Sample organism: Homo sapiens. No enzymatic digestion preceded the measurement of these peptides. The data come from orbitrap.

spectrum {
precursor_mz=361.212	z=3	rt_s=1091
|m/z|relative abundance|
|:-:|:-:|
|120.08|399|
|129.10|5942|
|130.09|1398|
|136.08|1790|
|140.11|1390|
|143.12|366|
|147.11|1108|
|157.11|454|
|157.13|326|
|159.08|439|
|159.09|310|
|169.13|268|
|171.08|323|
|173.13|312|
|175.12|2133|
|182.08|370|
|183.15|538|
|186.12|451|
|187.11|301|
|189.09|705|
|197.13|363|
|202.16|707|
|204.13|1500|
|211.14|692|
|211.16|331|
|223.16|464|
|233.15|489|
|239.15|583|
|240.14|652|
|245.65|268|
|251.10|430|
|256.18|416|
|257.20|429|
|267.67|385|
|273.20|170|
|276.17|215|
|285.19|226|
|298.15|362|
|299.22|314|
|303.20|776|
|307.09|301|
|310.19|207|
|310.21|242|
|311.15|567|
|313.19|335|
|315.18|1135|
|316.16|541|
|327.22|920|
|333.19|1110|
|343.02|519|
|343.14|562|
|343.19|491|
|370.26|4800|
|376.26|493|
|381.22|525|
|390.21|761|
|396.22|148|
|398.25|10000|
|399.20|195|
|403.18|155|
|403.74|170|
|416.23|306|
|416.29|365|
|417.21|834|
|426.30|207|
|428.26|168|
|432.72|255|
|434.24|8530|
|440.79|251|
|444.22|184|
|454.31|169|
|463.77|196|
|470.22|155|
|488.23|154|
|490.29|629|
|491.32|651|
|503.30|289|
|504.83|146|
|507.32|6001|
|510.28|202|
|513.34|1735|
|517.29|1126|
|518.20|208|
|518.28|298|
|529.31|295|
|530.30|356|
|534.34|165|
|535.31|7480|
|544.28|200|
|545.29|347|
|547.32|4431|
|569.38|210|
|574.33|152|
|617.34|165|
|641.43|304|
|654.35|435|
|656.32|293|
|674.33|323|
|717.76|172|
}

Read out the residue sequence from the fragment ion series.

The precursor ion at m/z 361.212 carries charge 3+, so its neutral mass is 1080.614 Da.

y ladder as read from the C-terminus, with water plus a proton (19.018) as the base:
y1 175.12: +156.10 = R
y2 276.17: +101.05 = T
y3 333.19: +57.02 = G
y4 434.24: +101.05 = T
y5 547.32: +113.08 = L/I
Beyond the last y ion, up to the whole peptide (MH+): 534.30 = a stretch that the mass alone does not identify

The b ions, taken from the N-terminus, build up from a proton (1.007):
b2 256.18: +255.17 = a gap (could be R + V, in either order)
b3 327.22: +71.04 = A
b4 398.25: +71.03 = A
b5 535.31: +137.06 = H

That gives <gap 255.17>AAHLTGTR; these steps do not settle the rest. Each L may be isoleucine.

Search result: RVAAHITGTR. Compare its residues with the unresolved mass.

RV weighs 255.170, for the gap of 255.17.
The whole peptide comes to 1080.615 Da, against 1080.614 measured.

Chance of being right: 99%
Peak labels: 398.25 is b4, 434.24 is y4, 535.31 is b5, 507.32 is a5, 370.26 is a4, 547.32 is y5, 175.12 is y1, 315.18 is y3-H2O, 333.19 is y3, 327.22 is b3, 417.21 is y4-NH3, 239.15 is b2-NH3, 316.16 is y3-NH3, 381.22 is b4-NH3, 157.11 is y1-H2O, 159.08 is int(TG), 256.18 is b2, 530.30 is y5-NH3, 299.22 is a3, 416.23 is y4-H2O, 518.28 is b5-NH3, 529.31 is y5-H2O, 276.17 is y2, 310.19 is b3-NH3, 403.74 is b8++